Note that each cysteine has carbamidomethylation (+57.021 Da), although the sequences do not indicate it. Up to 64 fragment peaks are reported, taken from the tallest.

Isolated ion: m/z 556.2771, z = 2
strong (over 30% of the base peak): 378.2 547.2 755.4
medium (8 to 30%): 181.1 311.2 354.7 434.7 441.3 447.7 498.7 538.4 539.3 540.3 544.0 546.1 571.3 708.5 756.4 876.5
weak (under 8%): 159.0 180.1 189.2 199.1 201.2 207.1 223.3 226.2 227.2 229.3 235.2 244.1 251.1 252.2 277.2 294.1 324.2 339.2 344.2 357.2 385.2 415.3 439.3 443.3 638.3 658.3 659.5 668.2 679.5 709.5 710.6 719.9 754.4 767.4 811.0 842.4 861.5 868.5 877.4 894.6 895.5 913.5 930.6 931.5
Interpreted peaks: y1 181.1, y2 252.2, y3 415.3, y5 658.3, y6 755.4, y6(2+) 378.2, y7 868.5, y7(2+) 434.7, b2 244.1, b3 357.2, y2-17 235.2, b2-18 226.2, b3-18 339.2, b6-18 679.5, b7-18 842.4, b8-18 913.5, p-18(2+) 547.2, y6 iso1 756.4
Proposed peptide: ENLPQDYAR[Label:13C(6)]
Confidence in the match: almost certain, 99%
Modifications: a heavy SILAC label on R9
Molecular formula: C41[13C]6H72N14O17
Calculated mass: 1110.5401 Da
Precursor mass error: -0.4 ppm
Matched intensity: 47%
Precursor neutral mass: 1110.540 Da
Order taken from the database: E1-N2, Q5-D6

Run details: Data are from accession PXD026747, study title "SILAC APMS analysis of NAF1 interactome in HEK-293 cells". Species of origin: Homo sapiens. Conditions of this sample: strain: Flp-In T-REx 293; material: cells; time: 3 h induction. Proteins were proteolysed with trypsin. Mass spectrometer: LTQ Orbitrap Elite. Fragment tolerance: 0.5 m/z.